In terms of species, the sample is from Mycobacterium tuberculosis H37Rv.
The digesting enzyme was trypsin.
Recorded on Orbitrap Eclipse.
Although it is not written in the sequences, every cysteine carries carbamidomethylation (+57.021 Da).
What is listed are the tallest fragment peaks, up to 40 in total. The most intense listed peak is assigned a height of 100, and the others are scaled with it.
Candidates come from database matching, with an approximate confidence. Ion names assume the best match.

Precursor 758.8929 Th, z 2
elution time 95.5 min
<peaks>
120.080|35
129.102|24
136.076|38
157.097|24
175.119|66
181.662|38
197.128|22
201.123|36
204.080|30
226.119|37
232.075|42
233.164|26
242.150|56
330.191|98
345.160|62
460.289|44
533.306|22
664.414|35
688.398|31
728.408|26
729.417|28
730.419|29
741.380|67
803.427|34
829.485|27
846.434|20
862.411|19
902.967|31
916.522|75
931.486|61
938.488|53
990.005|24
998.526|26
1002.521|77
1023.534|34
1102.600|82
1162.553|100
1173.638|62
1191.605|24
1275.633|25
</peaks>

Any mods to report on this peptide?
No modification to report.

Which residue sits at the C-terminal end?
Arginine, symbol R.

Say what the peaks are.
  175.119 y1 +R
  460.289 y4 +TAL
  688.398 y6 +LD
  803.427 y7 +D
  931.486 y8 +Q
  1002.521 y9 +A
  1162.553 y10 +C
  1275.633 y11 +L
  242.150 b3 +AGL

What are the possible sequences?
AGLLCAQDLDTALR (confidence 99%)
Probably mixed in: CALAWSVQTAALAR, 2+, precursor 759.40. Ions: b2 232.075, b3 345.160, y7 730.419, y8 829.485, y9 916.522, y10 1102.600, y11 1173.638